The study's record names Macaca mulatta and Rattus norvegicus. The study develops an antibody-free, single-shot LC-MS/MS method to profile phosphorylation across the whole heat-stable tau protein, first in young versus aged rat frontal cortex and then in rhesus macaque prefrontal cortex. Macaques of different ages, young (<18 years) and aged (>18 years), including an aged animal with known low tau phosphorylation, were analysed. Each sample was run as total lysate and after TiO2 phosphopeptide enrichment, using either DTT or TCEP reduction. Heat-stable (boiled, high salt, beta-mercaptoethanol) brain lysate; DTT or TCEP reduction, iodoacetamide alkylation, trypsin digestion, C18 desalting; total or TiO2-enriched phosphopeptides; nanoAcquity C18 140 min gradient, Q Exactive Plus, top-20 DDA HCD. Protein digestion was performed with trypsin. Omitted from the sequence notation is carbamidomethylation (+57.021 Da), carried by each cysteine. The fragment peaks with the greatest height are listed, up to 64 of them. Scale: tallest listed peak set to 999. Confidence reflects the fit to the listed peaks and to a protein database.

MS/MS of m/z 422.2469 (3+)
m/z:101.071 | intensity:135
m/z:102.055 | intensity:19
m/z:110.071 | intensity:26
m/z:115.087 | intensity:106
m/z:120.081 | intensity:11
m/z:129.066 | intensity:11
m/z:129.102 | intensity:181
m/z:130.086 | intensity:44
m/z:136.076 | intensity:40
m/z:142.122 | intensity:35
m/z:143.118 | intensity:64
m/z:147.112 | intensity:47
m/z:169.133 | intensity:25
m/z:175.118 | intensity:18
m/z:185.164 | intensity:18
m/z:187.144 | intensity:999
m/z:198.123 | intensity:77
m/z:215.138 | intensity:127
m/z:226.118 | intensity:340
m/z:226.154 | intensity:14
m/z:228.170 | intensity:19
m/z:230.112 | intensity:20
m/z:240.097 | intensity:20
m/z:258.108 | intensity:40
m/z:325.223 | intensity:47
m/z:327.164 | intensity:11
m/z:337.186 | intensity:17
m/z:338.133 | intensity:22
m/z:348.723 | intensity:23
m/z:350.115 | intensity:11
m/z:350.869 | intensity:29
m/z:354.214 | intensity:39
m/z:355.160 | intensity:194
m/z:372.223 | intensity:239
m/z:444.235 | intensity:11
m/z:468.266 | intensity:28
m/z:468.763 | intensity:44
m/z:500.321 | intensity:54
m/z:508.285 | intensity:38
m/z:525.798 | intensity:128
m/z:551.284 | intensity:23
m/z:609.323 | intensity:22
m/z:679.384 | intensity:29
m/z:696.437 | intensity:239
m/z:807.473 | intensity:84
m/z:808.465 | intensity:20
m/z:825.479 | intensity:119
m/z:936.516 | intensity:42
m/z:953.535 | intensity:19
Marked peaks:
m/z 187.144: a2
m/z 226.118: internal PQ
m/z 372.223: y3
m/z 696.437: y6
m/z 355.160: internal PQE
m/z 129.102: y1-H2O
m/z 101.071: imm(Q)
m/z 525.798: y9 2+
m/z 215.138: b2
m/z 825.479: y7
m/z 807.473: y7-H2O
m/z 198.123: internal PQ-CO
m/z 500.321: y4
m/z 147.112: y1
m/z 325.223: internal PVK
m/z 130.086: y1-NH3
m/z 468.763: y8-NH3 2+
m/z 936.516: y8-NH3
m/z 258.108: internal QE
m/z 354.214: y3-H2O
m/z 350.869: y9 3+
m/z 468.266: y8-H2O 2+
m/z 551.284: b5-H2O
m/z 348.723: y6 2+
m/z 240.097: internal QE-H2O
m/z 230.112: internal QE-CO
m/z 228.170: internal VK
m/z 102.055: imm(E)
m/z 953.535: y8
m/z 226.154: internal KP
Top candidate: TLPQEPVKPQK - secure
Modifications: none
Calculated mass: 1263.7187 Da
Precursor mass error: +0.1 ppm
Explained intensity: 86%
Order not fixed by the main ion series: T1-L2, P6-V7, P9-Q10